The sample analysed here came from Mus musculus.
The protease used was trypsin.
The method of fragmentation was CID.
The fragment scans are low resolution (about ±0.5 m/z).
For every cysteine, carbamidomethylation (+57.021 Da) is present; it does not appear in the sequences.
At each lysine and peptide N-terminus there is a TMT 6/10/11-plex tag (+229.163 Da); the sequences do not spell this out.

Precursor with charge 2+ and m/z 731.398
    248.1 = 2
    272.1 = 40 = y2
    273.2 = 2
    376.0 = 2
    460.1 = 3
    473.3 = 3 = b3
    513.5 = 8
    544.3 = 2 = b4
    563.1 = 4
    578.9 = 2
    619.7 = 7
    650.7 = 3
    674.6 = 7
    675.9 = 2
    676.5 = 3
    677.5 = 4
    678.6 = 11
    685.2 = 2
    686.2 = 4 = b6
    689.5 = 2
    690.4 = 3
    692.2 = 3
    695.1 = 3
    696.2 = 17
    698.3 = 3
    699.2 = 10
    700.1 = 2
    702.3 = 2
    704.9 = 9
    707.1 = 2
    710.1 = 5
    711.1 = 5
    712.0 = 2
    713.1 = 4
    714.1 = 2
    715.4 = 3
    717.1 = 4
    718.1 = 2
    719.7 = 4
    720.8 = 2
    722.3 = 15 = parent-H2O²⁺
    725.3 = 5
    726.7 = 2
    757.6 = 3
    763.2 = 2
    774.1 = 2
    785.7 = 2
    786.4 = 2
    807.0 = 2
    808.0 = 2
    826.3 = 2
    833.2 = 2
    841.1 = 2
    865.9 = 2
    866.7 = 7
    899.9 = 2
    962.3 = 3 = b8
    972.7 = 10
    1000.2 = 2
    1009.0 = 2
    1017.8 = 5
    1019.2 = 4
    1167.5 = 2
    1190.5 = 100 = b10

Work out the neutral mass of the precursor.
Using (m/z − 1.00728) × 2, the mass is 1460.781 Da.

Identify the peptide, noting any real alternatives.
1) TAAAAAFEIDPR | 0.90

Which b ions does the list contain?
b3, b4, b6, b8 and b10.

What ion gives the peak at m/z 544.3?
Peak m/z 544.3 -> b4: the first 4 residues (TAAA), charge 1+.

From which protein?
Cadherin EGF LAG seven-pass G-type receptor 3 (Celsr3, Q91ZI0), residues 471 to 482.